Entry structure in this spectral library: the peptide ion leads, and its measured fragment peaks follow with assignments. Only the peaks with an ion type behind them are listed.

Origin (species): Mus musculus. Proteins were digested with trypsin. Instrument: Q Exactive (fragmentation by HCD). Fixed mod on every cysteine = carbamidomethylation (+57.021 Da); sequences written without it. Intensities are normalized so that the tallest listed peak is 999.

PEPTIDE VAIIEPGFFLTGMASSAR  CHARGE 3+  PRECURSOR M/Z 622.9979
143.118(139) a2+
155.082(83) int PG
159.078(35) int TG
171.113(231) b2+
175.119(162) y1+
185.130(49) int AI
199.181(152) int II-CO
215.140(64) int LT
227.177(72) int II
243.135(38) int IE
284.197(241) b3+
302.150(150) int PGF
333.189(100) y3+
356.219(36) int IIE
397.283(75) b4+
420.220(357) y4+
427.253(32) int AIIE
449.221(130) int PGFF
491.259(560) y5+
511.762(28) y10-H2O++
526.328(120) b5+
562.307(80) int PGFFL
662.330(239) y13-H2O++
671.338(177) y13++
679.321(975) y7+
780.369(999) y8+
827.474(206) b8+
875.450(72) y9-H2O+
893.454(274) y9+
974.535(245) b9+
1022.516(32) y10-H2O+
1040.520(122) y10+
1341.661(34) y13+
Estimated confidence: almost certain

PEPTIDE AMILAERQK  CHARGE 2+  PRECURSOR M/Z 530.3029
84.082(310) immonium K-NH3
86.097(999) immonium L/I
102.056(32) immonium E
129.103(898) y1-H2O+
130.087(134) y1-NH3+
147.113(227) y1+
175.090(370) a2+
199.182(79) int IL-CO
203.085(584) b2+
227.177(80) int IL
258.147(67) y2-NH3+
316.170(267) b3+
372.722(130) y6++
429.265(326) y7++
431.276(57) y3+
494.790(62) y8++
521.301(30) precursor-H2O++
560.314(107) y4+
614.331(29) y5-NH3+
631.354(605) y5+
744.438(602) y6+
857.523(218) y7+
Estimated confidence: almost certain

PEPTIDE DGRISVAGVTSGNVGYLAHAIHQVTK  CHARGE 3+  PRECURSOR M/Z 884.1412
230.150(124) y2-H2O+
248.161(594) y2+
347.229(263) y3+
360.152(133) int TSGN
458.262(114) y4-NH3+
467.268(482) y8++
475.289(331) y4+
478.762(142) b10++
502.787(304) y9++
541.787(144) b12-H2O++
559.331(233) y10++
607.811(257) b13++
612.348(582) y5+
628.342(209) b6+
640.860(184) y11++
657.345(461) b14++
669.372(382) y12++
677.348(112) b15-NH3++
685.857(301) b15++
699.381(191) b7+
718.904(163) y13++
725.433(388) y6+
756.400(229) b8+
758.388(106) b16-H2O++
767.389(241) b16++
796.469(638) y7+
845.800(705) y25+++
855.470(671) b9+
878.138(513) precursor-H2O+++
878.470(999) precursor-NH3+++
927.978(364) b19++
933.528(875) y8+
956.517(263) b10+
963.498(519) b20++
1004.565(858) y9+
1020.041(633) b21++
1043.547(142) b11+
1088.571(406) b22++
1100.569(215) b12+
1117.652(443) y10+
1152.602(406) b23++
1202.134(489) b24++
1214.614(563) b13+
1280.713(187) y11+
1285.692(102) a14+
1313.684(262) b14+
1337.736(818) y12+
1370.704(378) b15+
1533.772(286) b16+
1646.861(146) b17+
1717.889(398) b18+
Estimated confidence: almost certain

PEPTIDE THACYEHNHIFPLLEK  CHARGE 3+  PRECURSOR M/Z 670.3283
147.113(569) y1+
183.150(122) int PL-CO
211.120(115) a2+
211.145(160) int PL
239.114(999) b2+
258.146(317) y2-H2O+
276.156(347) y2+
310.151(221) b3+
389.240(214) y3+
575.728(340) b9++
599.378(381) y5+
632.274(207) b10++
636.648(400) y15+++
664.661(127) precursor-NH3+++
705.806(335) b11++
746.449(380) y6+
762.295(145) b6+
810.874(174) b13++
850.416(290) y13++
859.536(142) y7+
877.424(173) y14-NH3++
885.937(859) y14++
931.936(123) b15++
996.588(155) y8+
1013.396(112) b8+
Estimated confidence: almost certain